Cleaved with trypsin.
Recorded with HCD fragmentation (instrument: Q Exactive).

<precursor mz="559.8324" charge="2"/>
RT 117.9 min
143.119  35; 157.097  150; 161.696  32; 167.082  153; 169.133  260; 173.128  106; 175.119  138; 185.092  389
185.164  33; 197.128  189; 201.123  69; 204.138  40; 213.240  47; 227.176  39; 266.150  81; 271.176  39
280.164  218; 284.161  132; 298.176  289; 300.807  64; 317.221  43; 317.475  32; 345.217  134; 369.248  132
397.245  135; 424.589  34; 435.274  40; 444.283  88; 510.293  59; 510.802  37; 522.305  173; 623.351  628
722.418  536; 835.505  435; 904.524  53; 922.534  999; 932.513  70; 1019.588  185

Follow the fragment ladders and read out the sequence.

Precursor (2+) at m/z 559.8324: neutral mass 1117.650 Da.

In the y series, reading runs from the C-terminus and begins at water plus a proton (19.018):
y1 175.119: +156.101 = R
y3 435.274: +260.155 = perhaps F + L/I (order unknown)
y4 522.305: +87.031 = S
y5 623.351: +101.046 = T
y6 722.418: +99.067 = V
y7 835.505: +113.087 = L/I
y8 922.534: +87.029 = S
y9 1019.588: +97.054 = P
Step from the final y ion to the whole peptide (MH+): 99.07 = V

b ladder from the N-terminus, baseline proton = 1.007:
b2 197.128: +196.121 = perhaps P + V (order unknown)
b3 284.161: +87.033 = S
b4 397.245: +113.084 = L/I

Putting the steps together: VPSLVTS{260.155}R. This is not a full sequence. Each L may be isoleucine.

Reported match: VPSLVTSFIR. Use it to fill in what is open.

FI accounts for the 260.155 gap (calc. 260.152).
Its calculated mass is 1117.650 Da, and the precursor gives 1117.650.

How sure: confident, 99%
Peak annotations:
ion	m/z
int PS-CO	157.10
int PS-H2O	167.08
a2	169.13
int SL-CO	173.13
y1	175.12
int PS	185.09
b2	197.13
int SL	201.12
b3-H2O	266.15
y2-NH3	271.18
int PSL-H2O	280.16
b3	284.16
int PSL	298.18
a4	369.25
b4	397.25
y3	435.27
y9++	510.29
y4	522.31
y5	623.35
y6	722.42
y7	835.51
y8-H2O	904.52
y8	922.53
y9	1019.59